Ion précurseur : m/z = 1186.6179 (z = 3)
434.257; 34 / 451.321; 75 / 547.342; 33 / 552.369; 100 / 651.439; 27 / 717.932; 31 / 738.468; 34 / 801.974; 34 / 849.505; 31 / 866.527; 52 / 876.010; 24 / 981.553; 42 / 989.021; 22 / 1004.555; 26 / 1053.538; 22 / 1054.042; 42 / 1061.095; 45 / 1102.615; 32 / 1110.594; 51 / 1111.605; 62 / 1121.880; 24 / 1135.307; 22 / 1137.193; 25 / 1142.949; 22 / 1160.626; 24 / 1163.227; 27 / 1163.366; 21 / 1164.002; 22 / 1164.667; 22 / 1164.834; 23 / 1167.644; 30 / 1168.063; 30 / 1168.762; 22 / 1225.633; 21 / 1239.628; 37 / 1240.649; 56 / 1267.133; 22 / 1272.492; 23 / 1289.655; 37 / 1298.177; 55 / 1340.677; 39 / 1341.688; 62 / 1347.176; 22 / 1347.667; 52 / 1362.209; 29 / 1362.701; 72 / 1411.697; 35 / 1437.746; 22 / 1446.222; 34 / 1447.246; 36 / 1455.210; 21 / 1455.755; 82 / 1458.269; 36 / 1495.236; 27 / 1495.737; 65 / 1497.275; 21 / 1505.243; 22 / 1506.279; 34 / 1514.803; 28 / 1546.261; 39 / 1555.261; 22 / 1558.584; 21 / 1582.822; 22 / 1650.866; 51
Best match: (tmtpro)-ELPVK(tmtpro)EES(ph)VFEELTEEDQSVTK(tmtpro) - 98%
Modifications: a TMTpro tag on the N-terminus, a TMTpro tag on K5, phosphorylation on S8 and a TMTpro tag on K22
Monoisotopic mass: 3556.8259 Da
Backbone bonds with an ion: 11 of 21
Organism: Plasmodium falciparum
Interpreted peaks: 451.321: y1 | 552.369: y2 | 651.439: y3 | 738.468: y4 | 866.527: y5 | 981.553: y6 | 1110.594: y7 | 1340.677: y9 | 1582.822: y11 | 434.257: b1 | 547.342: b2 | 849.505: y5-NH3 | 1495.236: b20-NH3++ | 1111.605: y7 M+1 | 1341.688: y9 M+1 | 1495.737: b20-NH3++ M+1

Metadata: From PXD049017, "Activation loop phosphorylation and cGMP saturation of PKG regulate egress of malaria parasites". Taxon: Plasmodium falciparum 3D7. Conditions of this sample: strain: 3D7; material: schizonts; treatment: compound 2 for 2 h then washout for 15 min; extract: phosphopeptides (SMOAC TiO2 and Fe-NTA), high pH reversed-phase fraction; tmt mix: PKG-GFP control, pkg T695A and pkg T695E lines (rapamycin treated), 3 biological x 2 technical replicates; fraction: 4. The peptides result from digestion with trypsin. Spectra were acquired by CID fragmentation; the instrument was Orbitrap Eclipse.